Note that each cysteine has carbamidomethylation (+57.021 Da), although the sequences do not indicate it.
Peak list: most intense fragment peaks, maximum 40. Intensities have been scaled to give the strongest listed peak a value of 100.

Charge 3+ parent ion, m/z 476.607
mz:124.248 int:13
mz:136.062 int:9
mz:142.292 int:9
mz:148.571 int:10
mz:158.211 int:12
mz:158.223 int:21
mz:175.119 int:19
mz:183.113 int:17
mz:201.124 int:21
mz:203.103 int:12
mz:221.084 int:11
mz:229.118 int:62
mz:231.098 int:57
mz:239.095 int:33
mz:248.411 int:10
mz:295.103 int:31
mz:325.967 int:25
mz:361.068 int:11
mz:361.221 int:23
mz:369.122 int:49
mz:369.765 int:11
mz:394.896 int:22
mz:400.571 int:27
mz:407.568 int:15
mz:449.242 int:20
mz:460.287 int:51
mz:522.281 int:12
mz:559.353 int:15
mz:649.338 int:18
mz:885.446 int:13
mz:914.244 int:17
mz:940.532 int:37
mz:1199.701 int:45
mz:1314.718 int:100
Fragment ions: {"175.119": "y1 +R", "361.221": "y3 +VS", "460.287": "y4 +V", "559.353": "y5 +V", "1199.701": "y10", "400.571": "y10+++", "1314.718": "y11 +D", "229.118": "b2 +LD", "201.124": "a2"}
Possible sequences: {"LDQKRNNVVVSR": "99%"}
Mods: none
Elemental formula: C59H106N22O19
Monoisotopic mass: 1426.8005 Da
Matched intensity: 42%
Bonds covered: 6 of 11
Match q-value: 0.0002
Protein's organism: Escherichia coli
Order not fixed by the main ion series: Q3-N7, V10-S11

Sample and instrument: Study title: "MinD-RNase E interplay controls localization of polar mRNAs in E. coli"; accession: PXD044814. Taxonomy: Escherichia coli. Digestion was done with trypsin. Run on Q Exactive Plus. The peak lists were processed by MaxQuant, which moves fragments of known charge to their 1+ m/z.